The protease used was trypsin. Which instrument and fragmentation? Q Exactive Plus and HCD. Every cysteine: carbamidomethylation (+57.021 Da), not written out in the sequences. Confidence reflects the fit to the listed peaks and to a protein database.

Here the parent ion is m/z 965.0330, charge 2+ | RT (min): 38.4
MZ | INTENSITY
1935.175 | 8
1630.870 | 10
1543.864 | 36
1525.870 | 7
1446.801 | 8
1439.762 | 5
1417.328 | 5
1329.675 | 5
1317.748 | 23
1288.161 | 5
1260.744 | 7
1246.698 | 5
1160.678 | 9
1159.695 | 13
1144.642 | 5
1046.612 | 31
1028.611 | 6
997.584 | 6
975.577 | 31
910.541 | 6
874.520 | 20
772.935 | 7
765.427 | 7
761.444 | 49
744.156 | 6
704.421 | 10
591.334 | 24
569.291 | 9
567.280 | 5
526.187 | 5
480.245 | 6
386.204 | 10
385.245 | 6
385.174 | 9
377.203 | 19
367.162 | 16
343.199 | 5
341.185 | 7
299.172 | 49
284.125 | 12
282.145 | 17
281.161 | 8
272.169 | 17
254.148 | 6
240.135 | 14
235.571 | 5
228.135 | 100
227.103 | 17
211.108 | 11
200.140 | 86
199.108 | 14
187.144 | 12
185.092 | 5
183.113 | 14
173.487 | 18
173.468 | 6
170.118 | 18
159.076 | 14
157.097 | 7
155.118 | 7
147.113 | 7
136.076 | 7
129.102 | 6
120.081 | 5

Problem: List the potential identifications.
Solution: NLASPEGTLATLGLK(+86.04)TEK, 90%

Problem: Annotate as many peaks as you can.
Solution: 129.102 -> y1-H2O | 147.113 -> y1 | 157.097 -> internal-SP-CO | 159.076 -> internal-AS | 185.092 -> internal-SP | 199.108 -> internal-PE-CO | 200.140 -> a2 | 211.108 -> b2-NH3 | 227.103 -> internal-PE | 228.135 -> b2 | 281.161 -> b3-H2O | 282.145 -> b3-NH3 | 284.125 -> internal-PEG | 299.172 -> b3 | 343.199 -> internal-GTLA | 377.203 -> y3 | 385.174 -> internal-ASPE | 385.245 -> internal-GLK(+86.04) | 386.204 -> b4 | 569.291 -> internal-PEGTLA | 591.334 -> y4 | 704.421 -> y5 | 761.444 -> y6 | 874.520 -> y7 | 975.577 -> y8 | 1046.612 -> y9 | 1159.695 -> y10 | 1260.744 -> y11 | 1446.801 -> y13 | 1543.864 -> y14